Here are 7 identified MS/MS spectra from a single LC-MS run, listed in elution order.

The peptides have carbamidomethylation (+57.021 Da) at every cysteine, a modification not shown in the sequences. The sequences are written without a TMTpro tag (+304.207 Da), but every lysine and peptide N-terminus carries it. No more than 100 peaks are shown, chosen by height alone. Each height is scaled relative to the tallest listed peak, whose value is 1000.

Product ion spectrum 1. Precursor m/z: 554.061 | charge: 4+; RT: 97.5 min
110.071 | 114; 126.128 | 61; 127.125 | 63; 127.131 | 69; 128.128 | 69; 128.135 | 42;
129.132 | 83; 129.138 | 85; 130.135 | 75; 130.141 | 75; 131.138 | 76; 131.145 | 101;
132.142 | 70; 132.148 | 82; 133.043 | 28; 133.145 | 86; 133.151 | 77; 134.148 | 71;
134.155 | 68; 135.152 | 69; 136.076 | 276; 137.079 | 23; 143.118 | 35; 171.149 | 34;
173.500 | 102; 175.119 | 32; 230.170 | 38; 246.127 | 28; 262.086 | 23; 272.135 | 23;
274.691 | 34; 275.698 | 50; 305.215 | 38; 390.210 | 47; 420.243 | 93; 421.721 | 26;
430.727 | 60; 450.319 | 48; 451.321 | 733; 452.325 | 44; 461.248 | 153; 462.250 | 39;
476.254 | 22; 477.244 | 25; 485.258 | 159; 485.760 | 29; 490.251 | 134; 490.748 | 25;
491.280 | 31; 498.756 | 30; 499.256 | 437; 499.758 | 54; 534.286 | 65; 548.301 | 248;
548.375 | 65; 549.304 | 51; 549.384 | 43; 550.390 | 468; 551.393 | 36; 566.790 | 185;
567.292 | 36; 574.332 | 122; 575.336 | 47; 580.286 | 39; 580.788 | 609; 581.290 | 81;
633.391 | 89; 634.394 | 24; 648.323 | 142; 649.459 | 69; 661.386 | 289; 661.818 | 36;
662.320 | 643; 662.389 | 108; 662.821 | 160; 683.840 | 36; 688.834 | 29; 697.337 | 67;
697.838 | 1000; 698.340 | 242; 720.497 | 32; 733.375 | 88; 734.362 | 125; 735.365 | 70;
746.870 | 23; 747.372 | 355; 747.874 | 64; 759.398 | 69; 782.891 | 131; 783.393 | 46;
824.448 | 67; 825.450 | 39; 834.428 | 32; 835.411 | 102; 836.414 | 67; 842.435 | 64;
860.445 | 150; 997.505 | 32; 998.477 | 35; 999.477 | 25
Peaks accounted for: H immonium = 110.071; reporter ion = 126.128; reporter ion = 127.125; reporter ion = 127.131; reporter ion = 128.128; reporter ion = 128.135; reporter ion = 129.132; reporter ion = 129.138; reporter ion = 130.135; reporter ion = 130.141; reporter ion = 131.138; reporter ion = 131.145; reporter ion = 132.142; reporter ion = 132.148; reporter ion = 133.145; reporter ion = 133.151; reporter ion = 134.148; reporter ion = 134.155; reporter ion = 135.152; Y immonium = 136.076; Y immonium isotope = 137.079; y2^2+ = 275.698; cleaved tag = 305.215; b1 = 420.243; y1 = 451.321; y1 isotope = 452.325; b6-H2O^2+ = 490.251; b6^2+ = 499.256; b6^2+ isotope = 499.758; b2 = 534.286; y2 = 550.390; y2 isotope = 551.393; b7^2+ = 580.788; b7^2+ isotope = 581.290; y3 = 649.459; b8^2+ = 662.320; b8^2+ isotope = 662.821; b9-H2O^2+ = 688.834; b9^2+ = 697.838; b9^2+ isotope = 698.340; y4 = 720.497; b10^2+ = 747.372; b10^2+ isotope = 747.874; b4 = 759.398; b11^2+ = 782.891; b11^2+ isotope = 783.393; b5-H2O = 842.435; b5 = 860.445; b6 = 997.505
Peptide candidates:
1. DNPQTHYYAVAVVK | 0.99
Molecular formula: C89[13C]14H159N21[15N]4O28 | Backbone bonds with an ion: 12 of 13
Probably mixed in: DAGIYTCIATNR, charge 3, m/z 553.62; its peaks: y1 = 175.119; y3 = 390.210; y4 = 461.248; b2 = 491.280; b3 = 548.301; y5 = 574.332; b4 = 661.386; y6 = 734.362; b5 = 824.448; y7 = 835.411; y8 = 998.477

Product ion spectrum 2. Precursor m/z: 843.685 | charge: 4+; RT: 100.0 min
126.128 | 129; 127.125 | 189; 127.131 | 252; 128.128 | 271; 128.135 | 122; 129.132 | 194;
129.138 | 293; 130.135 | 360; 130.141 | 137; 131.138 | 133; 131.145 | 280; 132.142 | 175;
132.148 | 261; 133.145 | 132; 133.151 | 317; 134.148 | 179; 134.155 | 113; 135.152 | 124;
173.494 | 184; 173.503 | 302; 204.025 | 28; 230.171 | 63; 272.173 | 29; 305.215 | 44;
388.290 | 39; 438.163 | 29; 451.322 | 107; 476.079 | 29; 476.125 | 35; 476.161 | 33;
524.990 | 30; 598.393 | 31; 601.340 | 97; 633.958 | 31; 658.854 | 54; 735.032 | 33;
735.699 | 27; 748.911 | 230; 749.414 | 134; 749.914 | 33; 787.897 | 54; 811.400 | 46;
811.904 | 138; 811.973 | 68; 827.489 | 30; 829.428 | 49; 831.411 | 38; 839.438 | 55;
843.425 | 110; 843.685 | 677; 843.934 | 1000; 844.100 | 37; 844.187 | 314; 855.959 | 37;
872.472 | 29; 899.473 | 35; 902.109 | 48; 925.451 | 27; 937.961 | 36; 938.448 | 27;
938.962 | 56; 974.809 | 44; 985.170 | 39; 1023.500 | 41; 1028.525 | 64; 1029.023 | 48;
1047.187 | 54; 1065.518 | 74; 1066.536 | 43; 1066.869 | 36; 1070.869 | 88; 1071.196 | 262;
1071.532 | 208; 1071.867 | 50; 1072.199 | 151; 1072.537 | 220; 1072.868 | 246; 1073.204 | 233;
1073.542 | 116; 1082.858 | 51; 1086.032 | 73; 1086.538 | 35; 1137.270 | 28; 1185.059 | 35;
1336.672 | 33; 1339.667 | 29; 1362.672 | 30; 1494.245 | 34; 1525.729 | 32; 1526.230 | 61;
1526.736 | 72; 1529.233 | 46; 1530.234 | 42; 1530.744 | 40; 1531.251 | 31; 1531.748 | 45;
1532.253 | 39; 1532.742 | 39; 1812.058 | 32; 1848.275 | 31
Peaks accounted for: reporter ion = 126.128; reporter ion = 127.125; reporter ion = 127.131; reporter ion = 128.128; reporter ion = 128.135; reporter ion = 129.132; reporter ion = 129.138; reporter ion = 130.135; reporter ion = 130.141; reporter ion = 131.138; reporter ion = 131.145; reporter ion = 132.142; reporter ion = 132.148; reporter ion = 133.145; reporter ion = 133.151; reporter ion = 134.148; reporter ion = 134.155; reporter ion = 135.152; cleaved tag = 305.215; y1 = 451.322; y2 = 598.393; b5^2+ = 601.340; b6^2+ = 658.854; b14^3+ = 735.032; y12^2+ = 748.911; y12^2+ isotope = 749.414; y12^2+ 2nd isotope = 749.914; b8^2+ = 787.897; y5 = 827.489; b9^2+ = 831.411; precursor^4+ = 843.685; precursor^4+ isotope = 843.934; precursor^4+ 2nd isotope = 844.187; y14^2+ = 855.959; y15^2+ = 899.473; b21^3+ = 925.451; y17^2+ = 1028.525; y17^2+ isotope = 1029.023; y18^2+ = 1086.032; y18^2+ isotope = 1086.538
Peptide candidates:
1. DKSFDDEESVDGNRPSSAASAFK | 0.90
Molecular formula: C126[13C]21H230N32[15N]6O51 | Backbone bonds with an ion: 9 of 22

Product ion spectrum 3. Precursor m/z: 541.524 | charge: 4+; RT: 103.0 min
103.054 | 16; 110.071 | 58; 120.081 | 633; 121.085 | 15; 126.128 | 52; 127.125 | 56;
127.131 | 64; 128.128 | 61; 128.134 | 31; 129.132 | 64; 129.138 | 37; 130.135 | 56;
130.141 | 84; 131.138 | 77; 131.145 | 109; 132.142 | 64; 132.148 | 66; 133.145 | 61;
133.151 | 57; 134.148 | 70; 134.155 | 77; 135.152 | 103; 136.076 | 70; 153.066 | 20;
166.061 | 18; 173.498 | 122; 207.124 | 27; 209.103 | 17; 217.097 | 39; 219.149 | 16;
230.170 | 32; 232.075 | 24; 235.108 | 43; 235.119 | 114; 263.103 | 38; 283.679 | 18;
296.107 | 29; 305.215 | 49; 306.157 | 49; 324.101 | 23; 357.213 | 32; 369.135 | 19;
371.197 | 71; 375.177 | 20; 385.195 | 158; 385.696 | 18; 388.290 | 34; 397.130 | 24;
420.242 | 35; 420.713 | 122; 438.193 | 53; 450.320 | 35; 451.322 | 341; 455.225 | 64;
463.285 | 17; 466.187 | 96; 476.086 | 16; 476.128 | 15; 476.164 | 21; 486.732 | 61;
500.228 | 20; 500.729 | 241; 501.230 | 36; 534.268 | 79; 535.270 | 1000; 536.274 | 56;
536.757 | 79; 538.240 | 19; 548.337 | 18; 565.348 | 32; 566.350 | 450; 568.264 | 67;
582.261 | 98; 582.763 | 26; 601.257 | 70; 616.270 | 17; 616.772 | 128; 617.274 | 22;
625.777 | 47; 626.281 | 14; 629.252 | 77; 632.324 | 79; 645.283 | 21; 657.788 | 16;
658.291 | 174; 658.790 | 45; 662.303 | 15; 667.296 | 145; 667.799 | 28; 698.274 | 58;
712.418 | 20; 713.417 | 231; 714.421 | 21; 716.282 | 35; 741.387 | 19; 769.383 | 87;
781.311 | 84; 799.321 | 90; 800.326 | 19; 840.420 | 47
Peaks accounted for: H immonium = 110.071; F immonium = 120.081; F immonium isotope = 121.085; reporter ion = 126.128; reporter ion = 127.125; reporter ion = 127.131; reporter ion = 128.128; reporter ion = 128.134; reporter ion = 129.132; reporter ion = 129.138; reporter ion = 130.135; reporter ion = 130.141; reporter ion = 131.138; reporter ion = 131.145; reporter ion = 132.142; reporter ion = 132.148; reporter ion = 133.145; reporter ion = 133.151; reporter ion = 134.148; reporter ion = 134.155; reporter ion = 135.152; Y immonium = 136.076; internal PH-CO = 207.124; internal HA = 209.103; internal AC = 232.075; internal FD-CO = 235.108; internal PH = 235.119; internal FD = 263.103; y2^2+ = 283.679; internal CY-CO = 296.107; cleaved tag = 305.215; internal PHA = 306.157; internal CY = 324.101; y3^2+ = 357.213; internal HAC = 369.135; b4^2+ = 385.195; b4^2+ isotope = 385.696; b1 = 420.242; b5^2+ = 420.713; y1 = 451.322; internal PHAC = 466.187; b6^2+ = 500.729; b6^2+ isotope = 501.230; b2 = 535.270; b2 isotope = 536.274; y2-H2O = 548.337; y2 = 566.350; b7^2+ = 582.261; b7^2+ isotope = 582.763; b8-H2O^2+ = 616.772; b8-H2O^2+ isotope = 617.274; b8^2+ = 625.777; b8^2+ isotope = 626.281; internal PHACY = 629.252; b3 = 632.324; b9-H2O^2+ = 667.296; b9-H2O^2+ isotope = 667.799; y3 = 713.417; y3 isotope = 714.421; internal PHACYS = 716.282; a4 = 741.387; b4 = 769.383; b5 = 840.420
Peptide candidates:
1. DDPHACYSTVFDK | 0.99
Molecular formula: C83[13C]14H145N19[15N]4O30S | Backbone bonds with an ion: 11 of 12

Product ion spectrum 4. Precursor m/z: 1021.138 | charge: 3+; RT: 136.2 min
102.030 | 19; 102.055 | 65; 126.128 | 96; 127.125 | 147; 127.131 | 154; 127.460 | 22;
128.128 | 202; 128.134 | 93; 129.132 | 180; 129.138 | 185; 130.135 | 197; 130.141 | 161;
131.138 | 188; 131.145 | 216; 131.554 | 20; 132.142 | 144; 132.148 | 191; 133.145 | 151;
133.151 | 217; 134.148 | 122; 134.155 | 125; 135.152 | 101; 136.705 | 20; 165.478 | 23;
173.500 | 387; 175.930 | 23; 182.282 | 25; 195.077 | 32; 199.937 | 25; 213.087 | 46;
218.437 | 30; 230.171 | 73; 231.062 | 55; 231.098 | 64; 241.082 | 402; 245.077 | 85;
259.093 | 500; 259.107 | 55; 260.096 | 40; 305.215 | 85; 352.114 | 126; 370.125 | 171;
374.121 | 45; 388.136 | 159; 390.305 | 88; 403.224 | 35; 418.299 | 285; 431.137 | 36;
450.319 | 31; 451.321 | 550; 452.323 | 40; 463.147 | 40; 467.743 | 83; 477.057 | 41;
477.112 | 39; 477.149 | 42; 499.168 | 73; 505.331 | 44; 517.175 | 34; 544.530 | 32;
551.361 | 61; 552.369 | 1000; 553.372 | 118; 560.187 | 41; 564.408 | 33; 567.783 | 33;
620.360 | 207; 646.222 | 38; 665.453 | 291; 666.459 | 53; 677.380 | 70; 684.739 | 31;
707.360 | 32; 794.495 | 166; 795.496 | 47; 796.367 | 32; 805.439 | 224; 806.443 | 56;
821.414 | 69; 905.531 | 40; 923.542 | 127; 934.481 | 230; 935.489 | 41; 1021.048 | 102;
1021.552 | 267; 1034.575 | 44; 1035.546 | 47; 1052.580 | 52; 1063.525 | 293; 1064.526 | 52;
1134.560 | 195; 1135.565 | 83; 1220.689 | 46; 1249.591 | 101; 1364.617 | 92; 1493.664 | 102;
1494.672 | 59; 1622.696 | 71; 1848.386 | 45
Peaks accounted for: E immonium = 102.055; reporter ion = 126.128; reporter ion = 127.125; reporter ion = 127.131; reporter ion = 128.128; reporter ion = 128.134; reporter ion = 129.132; reporter ion = 129.138; reporter ion = 130.135; reporter ion = 130.141; reporter ion = 131.138; reporter ion = 131.145; reporter ion = 132.142; reporter ion = 132.148; reporter ion = 133.145; reporter ion = 133.151; reporter ion = 134.148; reporter ion = 134.155; reporter ion = 135.152; internal DD = 231.062; internal EE-CO = 231.098; internal EE-H2O = 241.082; internal DE = 245.077; internal EE = 259.093; internal EE isotope = 260.096; cleaved tag = 305.215; internal EEE-H2O = 370.125; internal DEE = 374.121; internal EEE = 388.136; a1 = 390.305; b1 = 418.299; y1 = 451.321; y1 isotope = 452.323; b2 = 505.331; internal EEEE = 517.175; y2 = 552.369; y2 isotope = 553.372; b3 = 620.360; y3 = 665.453; y3 isotope = 666.459; b4 = 677.380; y4 = 794.495; y4 isotope = 795.496; b5 = 805.439; b5 isotope = 806.443; y5-H2O = 905.531; y5 = 923.542; b6 = 934.481; b6 isotope = 935.489; y6-H2O = 1034.575; y6-NH3 = 1035.546; y6 = 1052.580; b7 = 1063.525; b7 isotope = 1064.526; b8 = 1134.560; b8 isotope = 1135.565; b9 = 1249.591; b10 = 1364.617; b11 = 1493.664; b11 isotope = 1494.672; b12 = 1622.696
Peptide candidates:
1. ISDGQEEADDEEEEEEEEITK | 0.99
Molecular formula: C113[13C]14H199N25[15N]4O57 | Backbone bonds with an ion: 18 of 20

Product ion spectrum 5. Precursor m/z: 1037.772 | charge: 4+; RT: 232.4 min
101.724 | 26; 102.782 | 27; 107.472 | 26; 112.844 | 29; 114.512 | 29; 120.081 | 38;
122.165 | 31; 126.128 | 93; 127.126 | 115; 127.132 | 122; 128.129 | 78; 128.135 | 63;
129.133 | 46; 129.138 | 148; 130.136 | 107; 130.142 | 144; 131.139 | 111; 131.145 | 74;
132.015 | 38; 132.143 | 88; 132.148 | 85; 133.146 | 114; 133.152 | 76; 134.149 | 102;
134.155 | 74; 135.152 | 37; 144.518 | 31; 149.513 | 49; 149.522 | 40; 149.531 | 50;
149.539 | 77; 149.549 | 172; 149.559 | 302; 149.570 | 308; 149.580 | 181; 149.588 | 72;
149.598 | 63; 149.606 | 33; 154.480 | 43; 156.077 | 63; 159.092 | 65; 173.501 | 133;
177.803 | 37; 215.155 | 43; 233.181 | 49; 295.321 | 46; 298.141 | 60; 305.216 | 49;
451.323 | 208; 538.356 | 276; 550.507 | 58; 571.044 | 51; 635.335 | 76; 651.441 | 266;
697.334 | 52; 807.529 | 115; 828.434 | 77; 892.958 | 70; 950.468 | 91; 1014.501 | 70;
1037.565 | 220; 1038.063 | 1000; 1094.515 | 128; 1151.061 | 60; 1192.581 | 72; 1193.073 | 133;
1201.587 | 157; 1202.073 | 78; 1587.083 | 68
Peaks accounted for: reporter ion = 126.128; reporter ion = 127.126; reporter ion = 127.132; reporter ion = 128.129; reporter ion = 128.135; reporter ion = 129.133; reporter ion = 129.138; reporter ion = 130.136; reporter ion = 130.142; reporter ion = 131.139; reporter ion = 131.145; reporter ion = 132.143; reporter ion = 132.148; reporter ion = 133.146; reporter ion = 133.152; reporter ion = 134.149; reporter ion = 134.155; reporter ion = 135.152; W immonium = 159.092; internal PEA = 298.141; cleaved tag = 305.216; y1 = 451.323; y2 = 538.356; b4 = 635.335; y3 = 651.441; internal PEAWNV = 697.334; y5 = 807.529; b10^2+ = 828.434; b11^2+ = 892.958; b12^2+ = 950.468; b13^2+ = 1014.501; b8 = 1094.515; b15^2+ = 1151.061; b16-H2O^2+ = 1192.581; b16-NH3^2+ = 1193.073; b16^2+ = 1201.587
Peptide candidates:
1. SAGDGTDWEKEDQCLTPEAWNVDQGVISK | 0.90
Molecular formula: C161[13C]21H282N40[15N]6O61S | Backbone bonds with an ion: 12 of 28

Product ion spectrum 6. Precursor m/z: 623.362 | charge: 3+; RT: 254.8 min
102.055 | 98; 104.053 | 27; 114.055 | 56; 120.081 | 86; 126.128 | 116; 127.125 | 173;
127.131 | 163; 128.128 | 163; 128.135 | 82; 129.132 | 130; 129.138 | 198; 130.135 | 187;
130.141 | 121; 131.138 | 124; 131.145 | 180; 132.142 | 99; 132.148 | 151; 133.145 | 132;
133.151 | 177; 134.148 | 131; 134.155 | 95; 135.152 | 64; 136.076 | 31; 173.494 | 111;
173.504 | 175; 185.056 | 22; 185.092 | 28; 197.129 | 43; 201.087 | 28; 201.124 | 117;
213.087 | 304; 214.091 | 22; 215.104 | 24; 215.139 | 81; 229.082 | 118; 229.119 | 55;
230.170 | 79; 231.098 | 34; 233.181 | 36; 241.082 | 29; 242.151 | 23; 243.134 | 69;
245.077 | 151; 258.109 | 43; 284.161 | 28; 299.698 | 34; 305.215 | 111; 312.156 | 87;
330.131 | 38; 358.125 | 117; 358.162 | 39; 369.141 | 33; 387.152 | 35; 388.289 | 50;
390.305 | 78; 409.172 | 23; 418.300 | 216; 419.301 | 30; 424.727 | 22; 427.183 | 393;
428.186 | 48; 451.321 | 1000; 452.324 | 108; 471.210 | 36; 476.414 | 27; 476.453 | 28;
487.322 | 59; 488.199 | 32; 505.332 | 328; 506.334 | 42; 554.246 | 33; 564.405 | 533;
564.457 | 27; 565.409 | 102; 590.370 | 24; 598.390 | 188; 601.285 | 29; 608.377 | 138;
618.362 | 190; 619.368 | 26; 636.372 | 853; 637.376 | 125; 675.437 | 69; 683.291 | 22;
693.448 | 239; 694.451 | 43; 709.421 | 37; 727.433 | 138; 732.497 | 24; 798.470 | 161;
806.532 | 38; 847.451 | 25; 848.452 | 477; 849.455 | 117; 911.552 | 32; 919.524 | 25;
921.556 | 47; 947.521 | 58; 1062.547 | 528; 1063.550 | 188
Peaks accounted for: E immonium = 102.055; M immonium = 104.053; reporter ion = 126.128; reporter ion = 127.125; reporter ion = 127.131; reporter ion = 128.128; reporter ion = 128.135; reporter ion = 129.132; reporter ion = 129.138; reporter ion = 130.135; reporter ion = 130.141; reporter ion = 131.138; reporter ion = 131.145; reporter ion = 132.142; reporter ion = 132.148; reporter ion = 133.145; reporter ion = 133.151; reporter ion = 134.148; reporter ion = 134.155; reporter ion = 135.152; internal PD-CO = 185.092; internal DL-CO = 201.124; internal PD = 213.087; internal PD isotope = 214.091; internal DV = 215.104; internal LE-CO = 215.139; internal DL = 229.119; internal LE = 243.134; cleaved tag = 305.215; internal PDV = 312.156; internal DVD = 330.131; internal DLE = 358.162; a1 = 390.305; b1 = 418.300; b1 isotope = 419.301; internal PDVD = 427.183; internal PDVD isotope = 428.186; y1 = 451.321; y1 isotope = 452.324; b2-H2O = 487.322; b2 = 505.332; b2 isotope = 506.334; y2 = 564.405; y2 isotope = 565.409; a3 = 608.377; b3-H2O = 618.362; b3-H2O isotope = 619.368; b3 = 636.372; b3 isotope = 637.376; y3-H2O = 675.437; y3 = 693.448; y3 isotope = 694.451; y4 = 806.532; b5 = 848.452; b5 isotope = 849.455; a6 = 919.524; y5 = 921.556; b6 = 947.521; b7 = 1062.547; b7 isotope = 1063.550
Peptide candidates:
1. ISMPDVDLELK | 0.99
Molecular formula: C71[13C]14H144N14[15N]4O25S | Backbone bonds with an ion: 9 of 10

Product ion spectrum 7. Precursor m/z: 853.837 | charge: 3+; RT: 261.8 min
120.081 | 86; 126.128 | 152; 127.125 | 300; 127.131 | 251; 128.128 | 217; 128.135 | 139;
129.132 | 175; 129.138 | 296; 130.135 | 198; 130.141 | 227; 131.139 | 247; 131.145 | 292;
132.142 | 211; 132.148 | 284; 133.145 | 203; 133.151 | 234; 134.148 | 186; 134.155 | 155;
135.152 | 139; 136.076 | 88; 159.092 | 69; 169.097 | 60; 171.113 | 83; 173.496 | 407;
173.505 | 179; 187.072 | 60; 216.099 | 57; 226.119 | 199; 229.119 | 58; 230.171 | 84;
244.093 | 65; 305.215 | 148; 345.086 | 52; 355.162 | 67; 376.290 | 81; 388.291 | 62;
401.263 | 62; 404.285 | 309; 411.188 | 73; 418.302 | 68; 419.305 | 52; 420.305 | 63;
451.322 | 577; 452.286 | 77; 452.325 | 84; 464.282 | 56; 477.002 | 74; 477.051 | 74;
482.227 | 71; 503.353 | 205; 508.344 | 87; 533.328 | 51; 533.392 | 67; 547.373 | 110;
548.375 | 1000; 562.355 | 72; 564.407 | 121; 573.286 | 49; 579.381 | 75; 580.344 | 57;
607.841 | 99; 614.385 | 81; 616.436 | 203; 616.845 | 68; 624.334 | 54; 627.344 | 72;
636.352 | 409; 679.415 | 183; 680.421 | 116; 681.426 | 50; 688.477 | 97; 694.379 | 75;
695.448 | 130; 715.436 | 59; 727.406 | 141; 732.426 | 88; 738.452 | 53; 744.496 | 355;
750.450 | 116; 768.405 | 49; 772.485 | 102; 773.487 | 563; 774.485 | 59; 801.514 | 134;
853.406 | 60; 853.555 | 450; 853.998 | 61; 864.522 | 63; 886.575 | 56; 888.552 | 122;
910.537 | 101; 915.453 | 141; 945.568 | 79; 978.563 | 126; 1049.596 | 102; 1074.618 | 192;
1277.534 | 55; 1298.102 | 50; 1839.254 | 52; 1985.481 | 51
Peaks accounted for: reporter ion = 126.128; reporter ion = 127.125; reporter ion = 127.131; reporter ion = 128.128; reporter ion = 128.135; reporter ion = 129.132; reporter ion = 129.138; reporter ion = 130.135; reporter ion = 130.141; reporter ion = 131.139; reporter ion = 131.145; reporter ion = 132.142; reporter ion = 132.148; reporter ion = 133.145; reporter ion = 133.151; reporter ion = 134.148; reporter ion = 134.155; reporter ion = 135.152; internal GTG = 216.099; internal GEG = 244.093; cleaved tag = 305.215; a1 = 376.290; b1 = 404.285; y1 = 451.322; internal LLPQ = 452.286; y1 isotope = 452.325; b2 = 503.353; y2 = 548.375; b3 = 616.436; b4 = 744.496; y4 = 773.487; y4 isotope = 774.485; b5 = 801.514; y5 = 886.575; b6 = 888.552; b7 = 945.568; b8 = 1074.618
Peptide candidates:
1. VVLQGSGEGTGLSALLPQPK | 0.99
Molecular formula: C102[13C]14H197N25[15N]4O34 | Backbone bonds with an ion: 12 of 19

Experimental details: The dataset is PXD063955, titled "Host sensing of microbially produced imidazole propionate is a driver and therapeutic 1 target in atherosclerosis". The sample material stems from Mus musculus. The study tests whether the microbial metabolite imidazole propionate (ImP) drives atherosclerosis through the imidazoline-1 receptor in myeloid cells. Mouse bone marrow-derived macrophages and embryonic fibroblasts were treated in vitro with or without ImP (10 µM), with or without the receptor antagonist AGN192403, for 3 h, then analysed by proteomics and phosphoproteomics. Cells lysed in 2% SDS/TCEP buffer with protease and phosphatase inhibitors, boiled, clarified; protein digested and analysed by LC-MS/MS on an Orbitrap Fusion, likely isobaric-labelled multiplexes with peptide fractions. Enzymatic digestion was performed using trypsin. Tandem mass spectra were obtained on Orbitrap Fusion by means of HCD fragmentation.